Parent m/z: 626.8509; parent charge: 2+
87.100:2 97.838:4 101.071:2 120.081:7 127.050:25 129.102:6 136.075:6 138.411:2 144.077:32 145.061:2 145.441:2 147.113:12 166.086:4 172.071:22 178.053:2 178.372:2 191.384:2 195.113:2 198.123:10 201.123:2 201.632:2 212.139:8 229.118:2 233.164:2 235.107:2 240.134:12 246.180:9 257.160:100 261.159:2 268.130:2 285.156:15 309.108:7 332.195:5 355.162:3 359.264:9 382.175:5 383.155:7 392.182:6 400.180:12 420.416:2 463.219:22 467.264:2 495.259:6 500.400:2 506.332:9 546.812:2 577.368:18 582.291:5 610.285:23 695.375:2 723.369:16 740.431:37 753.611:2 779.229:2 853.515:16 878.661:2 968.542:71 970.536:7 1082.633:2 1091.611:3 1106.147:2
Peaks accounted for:
147.113	y1 +K
246.180	y2 +V
359.264	y3 +L
506.332	y4 +F
577.368	y5 +A
740.431	y6 +Y
853.515	y7 +I
968.542	y8 +D
172.071	b1 +[+57.0215]-N
285.156	b2 +I
400.180	b3 +D
129.102	y1-H2O
268.130	b2-NH3
382.175	b3-H2O
383.155	b3-NH3
495.259	b4-H2O
144.077	a1
257.160	a2
201.123	int ID-CO
229.118	int ID
233.164	int FL-CO
235.107	int YA
261.159	int FL
332.195	int AFL
392.182	int DIY
463.219	int DIYA
120.081	immonium F
136.075	immonium Y
Match: [+57.0215]-NIDIYAFLVK (moderate, 70%)

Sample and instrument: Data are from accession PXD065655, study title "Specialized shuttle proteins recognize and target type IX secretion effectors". In terms of species, the sample is from Flavobacterium johnsoniae. Sample conditions: strain: CJ1827 (streptomycin-resistant derivative of ATCC 17061); material: cell lysate; medium: Casitone Yeast Extract (CYE); extract: anti-GFP co-immunoprecipitation after DSSO cross-linking. The proteins had been digested by trypsin. The instrument in this experiment was Q Exactive Plus. Fragments with a clear isotope pattern were recalculated as singly charged ions.